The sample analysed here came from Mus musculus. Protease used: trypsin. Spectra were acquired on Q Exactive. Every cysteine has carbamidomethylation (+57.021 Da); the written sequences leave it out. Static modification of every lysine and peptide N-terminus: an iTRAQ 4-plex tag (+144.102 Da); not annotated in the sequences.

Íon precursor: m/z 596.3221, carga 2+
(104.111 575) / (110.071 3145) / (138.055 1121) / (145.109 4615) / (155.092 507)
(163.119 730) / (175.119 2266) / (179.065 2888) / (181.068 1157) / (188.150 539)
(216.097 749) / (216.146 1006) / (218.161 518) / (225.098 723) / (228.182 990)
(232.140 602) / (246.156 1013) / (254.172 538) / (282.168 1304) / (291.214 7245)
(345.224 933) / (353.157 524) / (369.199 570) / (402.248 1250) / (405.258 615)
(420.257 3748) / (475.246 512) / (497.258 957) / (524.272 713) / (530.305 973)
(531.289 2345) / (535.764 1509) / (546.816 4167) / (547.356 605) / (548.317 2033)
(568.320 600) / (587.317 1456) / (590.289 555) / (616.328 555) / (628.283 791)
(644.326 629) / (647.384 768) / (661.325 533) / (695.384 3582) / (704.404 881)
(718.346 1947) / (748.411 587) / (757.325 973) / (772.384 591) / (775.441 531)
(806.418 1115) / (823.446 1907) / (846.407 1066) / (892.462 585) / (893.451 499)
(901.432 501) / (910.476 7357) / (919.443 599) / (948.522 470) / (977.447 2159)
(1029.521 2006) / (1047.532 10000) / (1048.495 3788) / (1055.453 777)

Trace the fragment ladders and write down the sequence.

The precursor sits at m/z 596.3221 with charge 2+, so the neutral mass is 1190.630 Da.

y-ion ladder, read starting at the C-terminus, from H2O plus a proton (19.018):
y1 291.214: +272.196 = K(+144.10)
y2 420.257: +129.043 = E
y3 548.317: +128.060 = Q
y4 695.384: +147.067 = F
y5 823.446: +128.062 = Q
y6 910.476: +87.030 = S
Delta mass, final y ion to intact peptide (MH+): 281.16 = H with the terminal +144.10

b series read N-terminus first; origin at a proton (1.007):
b1 282.168: +281.161 = H with the terminal +144.10
b2 369.199: +87.031 = S
b3 497.258: +128.059 = Q
b4 644.326: +147.068 = F
b5 772.384: +128.058 = Q
b6 901.432: +129.048 = E
Step from the last b ion to MH+ less water: 272.19 = K(+144.10)

The matched peptide is HSQFQEK, calculated mass 1190.629 Da.

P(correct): 99%
Fragment matches:
110.071,imm(H)
145.109,whole tag
216.097,internal SQ
254.172,a1
282.168,b1
291.214,y1
369.199,b2
402.248,y2-H2O
420.257,y2
497.258,b3
530.305,y3-H2O
531.289,y3-NH3
548.317,y3
587.317,parent-H2O 2+
616.328,a4
644.326,b4
695.384,y4
772.384,b5
806.418,y5-NH3
823.446,y5
892.462,y6-H2O
893.451,y6-NH3
901.432,b6
910.476,y6